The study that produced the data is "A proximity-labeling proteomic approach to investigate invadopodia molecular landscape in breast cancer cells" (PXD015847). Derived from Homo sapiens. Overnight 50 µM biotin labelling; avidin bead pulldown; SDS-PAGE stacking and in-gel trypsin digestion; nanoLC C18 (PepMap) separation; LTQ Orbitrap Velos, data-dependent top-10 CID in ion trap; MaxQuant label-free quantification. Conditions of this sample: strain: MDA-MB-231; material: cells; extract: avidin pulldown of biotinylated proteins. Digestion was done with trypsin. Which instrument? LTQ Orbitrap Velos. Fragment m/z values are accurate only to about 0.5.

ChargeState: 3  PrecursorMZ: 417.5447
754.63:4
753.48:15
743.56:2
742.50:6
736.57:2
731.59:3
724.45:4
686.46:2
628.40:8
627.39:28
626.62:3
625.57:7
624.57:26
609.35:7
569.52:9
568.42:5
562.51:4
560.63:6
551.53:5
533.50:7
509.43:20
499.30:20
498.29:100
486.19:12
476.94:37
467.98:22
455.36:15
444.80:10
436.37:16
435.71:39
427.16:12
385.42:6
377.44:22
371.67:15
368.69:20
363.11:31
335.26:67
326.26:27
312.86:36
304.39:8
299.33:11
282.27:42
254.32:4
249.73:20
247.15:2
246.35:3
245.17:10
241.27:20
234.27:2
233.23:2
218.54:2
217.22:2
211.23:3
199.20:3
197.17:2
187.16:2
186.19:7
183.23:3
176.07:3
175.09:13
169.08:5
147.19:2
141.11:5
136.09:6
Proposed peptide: [Carbamidomethyl]-LKPIDEYC[Carbamidomethyl]R, probability 55% or LK[Carbamidomethyl]PIDEYC[Carbamidomethyl]R, probability 35%
These differ only in where the modification sits.
Protein match: SH3 and PX domain-containing protein 2A (SH3PXD2A, Q5TCZ1) | Location: 94-102 | Measured neutral mass: 1249.612 Da
Fragment ions for the first candidate:
ion	m/z
y3	498.29
y2	335.26
b2-17	282.27
y7^2	476.94
b5^2	312.86
y4	627.39
b5	624.57
b6^2	377.44
y7-18^2	467.98
y3 isotope	499.30
b4	509.43
y3^2	249.73
b6	753.48
y5^2	371.67
y1	175.09
b2	299.33
y4 isotope	628.40
y4-18	609.35
b5 isotope	625.57
y5	742.50
immonium Y	136.09
b6 isotope	754.63
y5 isotope	743.56